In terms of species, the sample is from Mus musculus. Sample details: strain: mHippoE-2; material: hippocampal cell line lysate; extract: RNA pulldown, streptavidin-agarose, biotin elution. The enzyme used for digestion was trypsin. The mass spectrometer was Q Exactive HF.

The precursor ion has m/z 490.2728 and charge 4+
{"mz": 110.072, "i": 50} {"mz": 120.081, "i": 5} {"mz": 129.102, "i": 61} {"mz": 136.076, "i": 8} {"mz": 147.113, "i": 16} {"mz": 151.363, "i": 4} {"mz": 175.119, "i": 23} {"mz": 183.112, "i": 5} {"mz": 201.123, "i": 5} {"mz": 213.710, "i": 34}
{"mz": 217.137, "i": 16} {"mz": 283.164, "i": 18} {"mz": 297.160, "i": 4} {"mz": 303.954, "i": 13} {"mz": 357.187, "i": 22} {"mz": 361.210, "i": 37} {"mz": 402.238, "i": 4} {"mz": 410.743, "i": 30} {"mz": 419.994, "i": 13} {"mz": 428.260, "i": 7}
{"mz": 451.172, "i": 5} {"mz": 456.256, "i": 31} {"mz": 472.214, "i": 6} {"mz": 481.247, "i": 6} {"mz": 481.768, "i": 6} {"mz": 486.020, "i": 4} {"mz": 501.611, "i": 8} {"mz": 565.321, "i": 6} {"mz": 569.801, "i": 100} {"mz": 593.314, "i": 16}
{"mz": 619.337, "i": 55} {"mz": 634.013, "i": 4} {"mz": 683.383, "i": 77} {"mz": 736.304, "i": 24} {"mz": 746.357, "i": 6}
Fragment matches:
175.119 → y1+ +R
569.801 → y9++
619.337 → y10++ +V
683.383 → y11++ +K
501.611 → y12+++ +H
357.187 → b3+ +RAE
456.256 → b4+ +V
593.314 → b5+ +H
297.160 → b5++
361.210 → b6++ +K
410.743 → b7++ +V
428.260 → a4+
565.321 → a5+
486.020 → parent-NH3++++
110.072 → imm(H)
Peptide call: RAEVHKVPRPENEQLR (90%)
Mods: none
Monoisotopic mass: 1957.0606 Da
Error: +0.8 ppm
Intensity explained: 64%
Backbone bonds with an ion: 6 of 15
Protein: Protein LSM14 homolog A (Lsm14a, Q8K2F8)
Residues: 238-253
Residues the ladder does not order: R1-E3, P8-L15